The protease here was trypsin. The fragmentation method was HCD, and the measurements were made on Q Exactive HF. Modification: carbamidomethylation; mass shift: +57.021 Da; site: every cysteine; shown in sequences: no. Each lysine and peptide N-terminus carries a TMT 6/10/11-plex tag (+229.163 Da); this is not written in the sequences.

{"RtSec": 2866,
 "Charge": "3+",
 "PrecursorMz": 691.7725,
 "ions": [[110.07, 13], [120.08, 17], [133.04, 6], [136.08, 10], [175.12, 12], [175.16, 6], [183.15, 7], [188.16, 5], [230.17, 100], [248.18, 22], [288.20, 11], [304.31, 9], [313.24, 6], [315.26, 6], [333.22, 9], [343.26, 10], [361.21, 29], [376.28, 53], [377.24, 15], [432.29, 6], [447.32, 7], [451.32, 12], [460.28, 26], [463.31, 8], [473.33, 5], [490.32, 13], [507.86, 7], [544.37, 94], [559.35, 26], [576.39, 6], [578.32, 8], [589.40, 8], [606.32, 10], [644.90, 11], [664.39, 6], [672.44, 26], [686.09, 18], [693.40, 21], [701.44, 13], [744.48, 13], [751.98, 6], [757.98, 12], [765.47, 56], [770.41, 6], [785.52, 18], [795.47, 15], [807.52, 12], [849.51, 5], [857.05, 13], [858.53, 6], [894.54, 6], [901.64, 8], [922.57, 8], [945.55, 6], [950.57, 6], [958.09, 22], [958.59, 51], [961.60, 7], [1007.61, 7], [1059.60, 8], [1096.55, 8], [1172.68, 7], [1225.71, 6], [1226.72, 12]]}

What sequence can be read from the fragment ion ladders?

The precursor has m/z 691.7725 and charge 3+, which gives a neutral mass of 2072.296 Da.

y series, C-terminal end first, starting from the mass of water plus a proton (19.018):
y1 376.28: +357.26 = K(+229.16)
y2 447.32: +71.04 = A
y3 544.37: +97.05 = P
y4 901.64: +357.27 = K(+229.16)
Last y ion to whole peptide (MH+): 1171.66 = an unassigned stretch

In the b series, reading runs from the N-terminus and begins at a proton (1.007):
b1 361.21: +360.20 = M with the terminal +229.16
b2 460.28: +99.07 = V
b3 559.35: +99.07 = V
b4 672.44: +113.09 = L/I
b5 785.52: +113.08 = L/I
b6 945.55: +160.03 = C(+57.02)
b7 1059.60: +114.05 = N
b8 1172.68: +113.08 = L/I

Matched peptide: MVVLLCNLKPAK. Calculated mass: 2072.282 Da. Note that the steps do not separate L from I.

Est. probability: 99%
Fragment matches: 133.04 (imm. C(cam)) | 230.17 (whole tag) | 333.22 (a1) | 361.21 (b1) | 376.28 (y1) | 432.29 (a2) | 447.32 (y2) | 451.32 (y4++) | 460.28 (b2) | 507.86 (y5++) | 544.37 (y3) | 559.35 (b3) | 644.90 (y7++) | 672.44 (b4) | 686.09 (p-NH3+++) | 701.44 (y8++) | 757.98 (y9++) | 765.47 (b9++) | 785.52 (b5) | 807.52 (y10++) | 849.51 (b11++) | 857.05 (y11++) | 901.64 (y4) | 945.55 (b6) | 1059.60 (b7) | 1172.68 (b8)
Probable second peptide in the scan: FLVGFTNK [z=2] - 490.32 (b2) | 589.40 (b3) | 795.47 (y5) | 894.54 (b6) | 1007.61 (y7)